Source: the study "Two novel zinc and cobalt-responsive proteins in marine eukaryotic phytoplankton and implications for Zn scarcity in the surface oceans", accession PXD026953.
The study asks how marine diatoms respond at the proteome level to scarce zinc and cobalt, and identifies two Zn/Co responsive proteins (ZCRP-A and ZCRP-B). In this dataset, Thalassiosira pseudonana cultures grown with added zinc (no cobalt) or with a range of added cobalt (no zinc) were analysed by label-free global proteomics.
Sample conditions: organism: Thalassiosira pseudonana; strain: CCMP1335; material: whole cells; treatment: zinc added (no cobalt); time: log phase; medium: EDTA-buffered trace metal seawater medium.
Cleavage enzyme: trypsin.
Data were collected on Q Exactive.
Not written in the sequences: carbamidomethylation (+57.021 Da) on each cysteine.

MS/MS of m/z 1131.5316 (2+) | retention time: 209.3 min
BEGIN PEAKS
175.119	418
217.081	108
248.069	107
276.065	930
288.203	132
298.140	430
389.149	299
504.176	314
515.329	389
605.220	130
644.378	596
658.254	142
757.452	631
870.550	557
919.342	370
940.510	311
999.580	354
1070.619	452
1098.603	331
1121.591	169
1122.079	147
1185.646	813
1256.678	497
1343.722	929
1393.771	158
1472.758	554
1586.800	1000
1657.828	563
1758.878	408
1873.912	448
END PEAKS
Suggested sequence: DCIDTANESADAEIIENLLR 99%
Modifications: only the fixed ones
Molecular formula: C92H152N26O38S
Monoisotopic mass: 2261.0482 Da
Precursor error: +0.2 ppm
Intensity explained: 88%
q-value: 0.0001
Source protein: Clathrin heavy chain (CHC, B8C8U9)
Position in protein: 1555-1574
Residues whose order the peaks leave open: D1-C2, N17-L18
Matched peaks:
BEGIN PEAKS
175.119	418 (y_1)
217.081	108 (internal-DT)
248.069	107 (a_2)
276.065	930 (b_2)
288.203	132 (y_2)
298.140	430 (?)
389.149	299 (b_3)
504.176	314 (b_4)
515.329	389 (y_4)
605.220	130 (b_5)
644.378	596 (y_5)
658.254	142 (b_6-H2O)
757.452	631 (y_6)
870.550	557 (y_7)
919.342	370 (b_8)
940.510	311 (?)
999.580	354 (y_8)
1070.619	452 (y_9)
1098.603	331 (?)
1121.591	169 (?)
1122.079	147 (?)
1185.646	813 (y_10)
1256.678	497 (y_11)
1343.722	929 (y_12)
1393.771	158 (?)
1472.758	554 (y_13)
1586.800	1000 (y_14)
1657.828	563 (y_15)
1758.878	408 (y_16)
1873.912	448 (y_17)
END PEAKS